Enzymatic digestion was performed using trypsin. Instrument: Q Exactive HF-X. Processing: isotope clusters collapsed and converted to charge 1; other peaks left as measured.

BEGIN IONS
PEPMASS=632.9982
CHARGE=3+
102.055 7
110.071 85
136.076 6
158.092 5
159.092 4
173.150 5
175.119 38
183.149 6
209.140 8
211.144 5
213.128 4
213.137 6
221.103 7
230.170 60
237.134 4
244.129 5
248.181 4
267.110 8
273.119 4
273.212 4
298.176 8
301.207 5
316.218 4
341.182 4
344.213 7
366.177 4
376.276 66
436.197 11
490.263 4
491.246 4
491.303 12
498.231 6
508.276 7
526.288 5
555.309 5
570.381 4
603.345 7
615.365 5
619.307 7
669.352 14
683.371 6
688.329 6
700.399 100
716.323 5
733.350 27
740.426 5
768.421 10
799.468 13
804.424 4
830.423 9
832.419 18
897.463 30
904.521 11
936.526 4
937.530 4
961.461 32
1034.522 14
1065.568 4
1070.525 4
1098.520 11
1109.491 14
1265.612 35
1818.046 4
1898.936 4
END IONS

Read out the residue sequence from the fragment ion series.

The neutral mass of the precursor (m/z 632.9982, 3+) is 1895.973 Da.

y ladder as read from the C-terminus, with water plus a proton (19.018) as the base:
y1 175.119: +156.101 = R
y ion 490.263: +315.144 = residues not identified by this step
y ion 603.345: +113.082 = L/I
y ion 700.399: +97.054 = P
y ion 799.468: +99.069 = V
y ion 936.526: +137.058 = H
y ion 1065.568: +129.042 = E
How far from the last y ion to MH+? 831.41 = residues not identified by this step

b series, read from the N-terminus, beginning at a proton (1.007):
b1 344.213: +343.206 = N with the terminal +229.16
b2 491.246: +147.033 = M(+15.99)
b3 619.307: +128.061 = Q
b4 733.350: +114.043 = N
b5 832.419: +99.069 = V
b6 961.461: +129.042 = E
b7 1098.520: +137.059 = H

So far the sequence reads (+229.16)-NM(+15.99)QNVEHVPL<315.144>R, with masses in place of the unread parts. Mass does not tell L from I, so L stands for either.

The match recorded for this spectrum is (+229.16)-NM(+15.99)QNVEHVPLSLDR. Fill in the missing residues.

The gap of 315.144 is SLD, calculated 315.143.
The whole peptide comes to 1895.973 Da, against 1895.973 measured.

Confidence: 99%
Annotated peaks:
- y6, 700.399
- imm(H), 110.071
- intact tag, 230.170
- y1, 175.119
- b6, 961.461
- b6-CH4SO, 897.463
- b4, 733.350
- b5, 832.419
- b7-CH4SO, 1034.522
- b4-CH4SO, 669.352
- y7, 799.468
- b7, 1098.520
- b5-CH4SO, 768.421
- internal HV-CO, 209.140
- internal PLS, 298.176
- internal EH, 267.110
- b3, 619.307
- b1, 344.213
- imm(E), 102.055
- y5, 603.345
- internal PL-CO, 183.149
- y6-NH3, 683.371
- b4-NH3, 716.323
- internal PLSLD, 526.288
- y1-NH3, 158.092
- internal PL, 211.144
- b3-CH4SO, 555.309
- internal VEH, 366.177
- y9, 1065.568
- a7, 1070.525
- y4, 490.263
- y8 iso1, 937.530
- b2, 491.246
- b12 2+, 804.424
- y8, 936.526
- a1, 316.218
- y2-NH3, 273.119
- internal HV, 237.134